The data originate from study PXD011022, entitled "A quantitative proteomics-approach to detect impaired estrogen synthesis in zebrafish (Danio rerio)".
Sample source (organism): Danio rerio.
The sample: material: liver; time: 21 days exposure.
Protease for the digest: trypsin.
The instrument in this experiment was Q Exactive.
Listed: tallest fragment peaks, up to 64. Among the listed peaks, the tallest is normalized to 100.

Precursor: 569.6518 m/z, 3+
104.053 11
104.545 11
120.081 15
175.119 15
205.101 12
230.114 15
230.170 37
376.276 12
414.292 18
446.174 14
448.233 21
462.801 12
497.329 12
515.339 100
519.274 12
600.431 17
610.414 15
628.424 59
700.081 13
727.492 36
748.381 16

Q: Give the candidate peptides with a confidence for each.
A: [+229.1629]-LATLVTMTQALC[+57.0215]R
Probability correct: 0.99

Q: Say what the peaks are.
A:
515.339	b3
628.424	b4
230.170	intact tag
727.492	b5
448.233	y3
414.292	b2
600.431	a4
748.381	y6
175.119	y1
230.114	internal TQ
610.414	b4-H2O
497.329	b3-H2O
519.274	y4
104.053	immonium M

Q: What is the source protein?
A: Myosin heavy chain, fast skeletal muscle-like (LOC100537594, A0AC58IFB1), residues 784 to 796 (shared; other genes: 2).

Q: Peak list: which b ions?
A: b2, b3, b4 and b5.

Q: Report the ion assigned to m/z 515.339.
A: m/z 515.339: b3, the first 3 residues (LAT), charge 1+.